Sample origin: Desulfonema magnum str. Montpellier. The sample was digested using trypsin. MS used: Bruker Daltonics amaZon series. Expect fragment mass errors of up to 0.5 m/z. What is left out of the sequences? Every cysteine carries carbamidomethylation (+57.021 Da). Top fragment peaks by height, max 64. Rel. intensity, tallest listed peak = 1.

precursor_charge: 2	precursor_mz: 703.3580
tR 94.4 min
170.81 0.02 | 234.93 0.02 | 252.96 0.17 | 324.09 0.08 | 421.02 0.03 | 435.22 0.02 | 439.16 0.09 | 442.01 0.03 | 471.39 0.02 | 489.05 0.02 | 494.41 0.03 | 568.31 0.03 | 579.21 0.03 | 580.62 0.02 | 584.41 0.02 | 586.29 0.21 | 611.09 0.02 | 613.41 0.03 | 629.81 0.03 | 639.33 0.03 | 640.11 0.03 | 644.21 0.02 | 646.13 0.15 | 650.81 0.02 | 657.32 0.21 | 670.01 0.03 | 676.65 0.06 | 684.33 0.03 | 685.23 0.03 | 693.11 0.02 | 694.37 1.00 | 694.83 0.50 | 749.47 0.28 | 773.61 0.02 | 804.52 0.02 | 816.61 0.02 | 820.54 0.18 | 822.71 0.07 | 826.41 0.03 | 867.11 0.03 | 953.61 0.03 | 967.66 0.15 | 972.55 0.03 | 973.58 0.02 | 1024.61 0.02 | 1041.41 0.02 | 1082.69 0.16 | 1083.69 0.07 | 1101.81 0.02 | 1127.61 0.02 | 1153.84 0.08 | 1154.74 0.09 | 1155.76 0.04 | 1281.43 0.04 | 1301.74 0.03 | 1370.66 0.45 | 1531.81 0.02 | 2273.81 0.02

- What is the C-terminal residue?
  K, that is, lysine.

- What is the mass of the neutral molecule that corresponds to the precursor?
  1404.701 Da, from (m/z − 1.00728) × 2.

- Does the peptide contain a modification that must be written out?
  No, nothing to report.

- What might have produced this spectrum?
  1. DHADFAPAFSLSK: 0.99

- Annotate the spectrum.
  b_2+ 252.96, b_3+ 324.09, b_4-H2O+ 421.02, b_4+ 439.16, b_5-H2O+ 568.31, b_5+ 586.29, b_6-H2O+ 639.33, y_12++ 646.13, b_6+ 657.32, p-H2O++ 694.37, y_7+ 749.47, y_8+ 820.54, y_9+ 967.66, b_9+ 972.55, b_10-H2O+ 1041.41, y_10+ 1082.69, y_10+ isotope 1083.69, y_11+ 1153.84, b_11-H2O+ 1154.74, b_11-H2O+ isotope 1155.76